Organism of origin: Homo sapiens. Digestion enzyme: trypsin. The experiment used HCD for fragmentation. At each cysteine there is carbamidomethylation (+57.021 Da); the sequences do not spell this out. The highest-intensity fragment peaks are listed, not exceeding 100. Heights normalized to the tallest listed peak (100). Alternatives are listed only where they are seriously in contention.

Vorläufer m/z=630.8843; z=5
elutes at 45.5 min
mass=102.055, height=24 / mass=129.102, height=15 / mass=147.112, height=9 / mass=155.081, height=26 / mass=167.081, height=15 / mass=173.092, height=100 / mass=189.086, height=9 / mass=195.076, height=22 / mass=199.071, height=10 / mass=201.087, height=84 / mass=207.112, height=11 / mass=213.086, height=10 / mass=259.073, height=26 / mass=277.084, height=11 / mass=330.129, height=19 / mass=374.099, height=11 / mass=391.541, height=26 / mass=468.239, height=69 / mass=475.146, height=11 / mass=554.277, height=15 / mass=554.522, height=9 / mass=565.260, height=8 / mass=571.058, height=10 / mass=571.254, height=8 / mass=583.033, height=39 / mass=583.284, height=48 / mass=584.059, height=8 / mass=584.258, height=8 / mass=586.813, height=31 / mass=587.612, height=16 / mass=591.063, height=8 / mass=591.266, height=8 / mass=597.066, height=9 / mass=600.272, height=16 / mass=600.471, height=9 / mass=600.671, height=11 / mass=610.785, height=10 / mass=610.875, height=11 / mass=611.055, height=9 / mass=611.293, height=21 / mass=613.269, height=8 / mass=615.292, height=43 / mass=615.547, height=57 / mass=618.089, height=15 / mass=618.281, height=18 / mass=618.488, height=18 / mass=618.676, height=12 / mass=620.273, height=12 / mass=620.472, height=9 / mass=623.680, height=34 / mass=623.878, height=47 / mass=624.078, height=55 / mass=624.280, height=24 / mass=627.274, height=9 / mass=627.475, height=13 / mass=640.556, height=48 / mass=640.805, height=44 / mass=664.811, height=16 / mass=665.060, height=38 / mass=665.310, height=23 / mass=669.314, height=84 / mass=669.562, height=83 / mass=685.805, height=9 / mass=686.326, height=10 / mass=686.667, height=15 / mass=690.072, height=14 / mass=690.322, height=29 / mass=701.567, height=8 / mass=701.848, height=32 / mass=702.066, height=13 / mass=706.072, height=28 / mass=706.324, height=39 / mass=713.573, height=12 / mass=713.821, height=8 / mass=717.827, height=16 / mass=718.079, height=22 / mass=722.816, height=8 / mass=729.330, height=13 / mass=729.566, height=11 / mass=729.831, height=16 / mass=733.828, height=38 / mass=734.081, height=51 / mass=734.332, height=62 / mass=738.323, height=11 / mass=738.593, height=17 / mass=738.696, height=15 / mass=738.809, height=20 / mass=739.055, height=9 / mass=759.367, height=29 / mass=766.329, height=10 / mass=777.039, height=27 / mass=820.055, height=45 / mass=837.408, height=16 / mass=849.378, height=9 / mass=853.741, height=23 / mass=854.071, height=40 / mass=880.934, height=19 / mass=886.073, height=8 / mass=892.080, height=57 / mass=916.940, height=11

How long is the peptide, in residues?
A total of 29 residues.

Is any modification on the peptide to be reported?
Yes. On the peptide: oxidation on M4.

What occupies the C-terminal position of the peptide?
It is lysine (K).

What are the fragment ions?
102.055: immonium E
129.102: y1-H2O
147.112: y1
173.092: a2
201.087: b2
330.129: b3
391.541: y11+++
468.239: y13+++
586.813: y11++
587.612: y17+++
611.293: y18+++
627.274: precursor-H2O^5
627.475: precursor-NH3^5
686.667: y20+++
701.848: y13++
738.696: y21+++
759.367: y14++
777.039: y22+++
820.055: y23+++
837.408: y16++
853.741: y24+++
854.071: y24+++ 13C
880.934: y17++
892.080: y25+++

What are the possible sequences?
- AEEM(+15.99)DTEDRPEASGVDTEPRSGGREANTK (confidence 0.99)